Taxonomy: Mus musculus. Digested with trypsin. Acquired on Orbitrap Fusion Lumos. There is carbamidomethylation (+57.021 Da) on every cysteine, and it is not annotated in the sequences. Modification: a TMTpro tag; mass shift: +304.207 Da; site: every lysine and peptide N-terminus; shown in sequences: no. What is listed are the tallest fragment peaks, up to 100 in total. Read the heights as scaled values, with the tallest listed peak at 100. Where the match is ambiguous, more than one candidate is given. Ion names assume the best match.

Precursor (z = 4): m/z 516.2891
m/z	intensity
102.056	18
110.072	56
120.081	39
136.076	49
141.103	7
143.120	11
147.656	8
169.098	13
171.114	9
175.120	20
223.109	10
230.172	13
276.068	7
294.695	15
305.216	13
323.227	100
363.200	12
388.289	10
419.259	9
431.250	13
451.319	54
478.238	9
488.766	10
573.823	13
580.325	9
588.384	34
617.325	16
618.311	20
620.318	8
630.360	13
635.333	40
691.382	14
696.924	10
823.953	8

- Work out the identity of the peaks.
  [(102.056, "immonium E"), (110.072, "immonium H"), (141.103, "internal PA-CO"), (143.120, "internal LG-CO"), (169.098, "internal PA"), (171.114, "internal LG"), (276.068, "internal DC"), (294.695, "y2^2"), (305.216, "tag ion"), (431.250, "y4^2"), (451.319, "y1"), (488.766, "y5^2"), (573.823, "y7^2"), (588.384, "y2"), (617.325, "b3-H2O"), (618.311, "b3-NH3"), (630.360, "y8^2"), (635.333, "b3")]

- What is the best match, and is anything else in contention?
  ESNPALGIDCLHK
Confidence in the match: firm, 99%
Could also be: none

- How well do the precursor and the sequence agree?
  The error is +4.8 ppm, given a calculated m/z of 516.2866.